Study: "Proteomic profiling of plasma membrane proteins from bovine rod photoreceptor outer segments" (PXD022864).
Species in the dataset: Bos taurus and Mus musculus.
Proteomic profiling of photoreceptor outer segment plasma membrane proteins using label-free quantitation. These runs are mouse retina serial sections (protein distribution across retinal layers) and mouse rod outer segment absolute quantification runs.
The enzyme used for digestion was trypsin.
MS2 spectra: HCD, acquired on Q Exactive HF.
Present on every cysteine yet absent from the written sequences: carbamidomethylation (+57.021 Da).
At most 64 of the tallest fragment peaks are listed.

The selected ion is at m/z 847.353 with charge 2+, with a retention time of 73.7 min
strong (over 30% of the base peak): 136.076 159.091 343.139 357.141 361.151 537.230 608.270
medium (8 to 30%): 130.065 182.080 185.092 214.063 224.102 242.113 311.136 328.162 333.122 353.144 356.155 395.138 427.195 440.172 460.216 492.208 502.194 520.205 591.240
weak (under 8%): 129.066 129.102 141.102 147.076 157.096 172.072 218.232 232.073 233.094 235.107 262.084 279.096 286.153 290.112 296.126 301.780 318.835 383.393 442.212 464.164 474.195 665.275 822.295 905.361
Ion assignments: 136.076 Y immonium | 147.076 a2+ | 157.096 internal PS-CO | 159.091 W immonium | 172.072 internal GN | 182.080 y1+ | 185.092 internal PS | 224.102 internal PSG-H2O | 232.073 internal CA | 233.094 internal MT | 235.107 internal AY | 242.113 internal PSG | 262.084 internal TC | 279.096 y2-NH3+ | 286.153 internal WV | 296.126 y2+ | 333.122 internal TCA | 343.139 b3-H2O+ | 353.144 y3+ | 356.155 internal PSGN | 361.151 b3+ | 395.138 internal CAY | 440.172 y4+ | 442.212 b4-H2O+ | 460.216 b4+ | 464.164 internal MTCA | 520.205 y5-NH3+ | 537.230 y5+ | 591.240 y6-NH3+ | 608.270 y6+ | 905.361 b8-H2O+
Leading candidate: SSWVMTCAYAPSGNY (0.99)
Modified residues: only the fixed ones
Chemical formula: C74H104N18O24S2
Explained intensity: 76%
Bond coverage: 8 of 14
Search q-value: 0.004
Observed mass: 1692.691 Da
Termini: one end was not made by the enzyme
Order taken from the database: S1-W3, M5-Y9